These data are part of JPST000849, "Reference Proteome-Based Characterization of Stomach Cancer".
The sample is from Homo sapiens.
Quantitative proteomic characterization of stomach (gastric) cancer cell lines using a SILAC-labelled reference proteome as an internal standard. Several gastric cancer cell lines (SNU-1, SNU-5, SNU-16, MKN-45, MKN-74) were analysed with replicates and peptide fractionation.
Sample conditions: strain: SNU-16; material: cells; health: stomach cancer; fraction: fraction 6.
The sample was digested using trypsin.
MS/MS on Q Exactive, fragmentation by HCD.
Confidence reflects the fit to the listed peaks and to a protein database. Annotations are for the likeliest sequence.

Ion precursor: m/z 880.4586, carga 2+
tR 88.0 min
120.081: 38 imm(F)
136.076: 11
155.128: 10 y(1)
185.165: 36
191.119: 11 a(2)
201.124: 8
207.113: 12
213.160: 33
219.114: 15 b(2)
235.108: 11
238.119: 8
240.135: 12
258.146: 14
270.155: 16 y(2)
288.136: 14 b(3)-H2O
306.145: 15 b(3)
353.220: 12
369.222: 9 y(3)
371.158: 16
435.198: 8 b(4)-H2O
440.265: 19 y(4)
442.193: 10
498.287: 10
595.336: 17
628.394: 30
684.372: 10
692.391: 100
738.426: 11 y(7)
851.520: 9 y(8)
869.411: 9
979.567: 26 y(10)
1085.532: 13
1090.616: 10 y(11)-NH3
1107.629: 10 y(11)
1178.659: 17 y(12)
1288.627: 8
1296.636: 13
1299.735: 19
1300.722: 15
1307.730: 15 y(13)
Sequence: FASFEAQGALANIAVDK[Label:13C(6)15N(2)], near certain, 99%
Modified residues: a heavy SILAC label on K17
Chemical formula: C73[13C]6H122N18[15N]2O25
Bonds covered: 12 of 16
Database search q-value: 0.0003
Source protein: HLA class II histocompatibility antigen, DR alpha chain (HLA-DRA, P01903)
Residues: 76-92
Species: Homo sapiens
Order not shown by the fragments: F1-A2, G8-A9, A11-I13